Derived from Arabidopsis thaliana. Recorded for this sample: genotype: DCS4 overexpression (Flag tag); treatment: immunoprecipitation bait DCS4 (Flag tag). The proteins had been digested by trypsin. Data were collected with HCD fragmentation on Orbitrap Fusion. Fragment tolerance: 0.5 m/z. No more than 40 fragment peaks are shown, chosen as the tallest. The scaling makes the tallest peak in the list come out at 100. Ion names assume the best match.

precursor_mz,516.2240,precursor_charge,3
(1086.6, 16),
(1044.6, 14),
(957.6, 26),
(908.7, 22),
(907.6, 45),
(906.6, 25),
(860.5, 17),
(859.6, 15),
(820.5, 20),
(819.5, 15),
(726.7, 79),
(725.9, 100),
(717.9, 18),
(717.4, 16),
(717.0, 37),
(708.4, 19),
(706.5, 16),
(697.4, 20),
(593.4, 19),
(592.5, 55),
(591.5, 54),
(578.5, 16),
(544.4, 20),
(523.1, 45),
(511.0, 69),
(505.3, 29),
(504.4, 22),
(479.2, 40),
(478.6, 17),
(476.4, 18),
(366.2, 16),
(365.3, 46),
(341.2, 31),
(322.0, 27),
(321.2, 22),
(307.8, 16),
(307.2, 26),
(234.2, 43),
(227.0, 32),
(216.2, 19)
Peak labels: y2-18 at 216.2, y2 at 234.2, b6^2 at 321.2, b4 at 341.2, y3 at 365.3, y3 M+1 at 366.2, y4-18 or a5 at 476.4, b5 at 504.4, y5 at 591.5, y7 at 819.5, y8 at 906.6
Best hit: PGGEYHSNNPEMSK
Estimated probability: 0.99
PTMs: none | Error: -1.1 ppm | Matched intensity: 26% | Order not shown by the fragments: P1-E4, P10-E11, S13-K14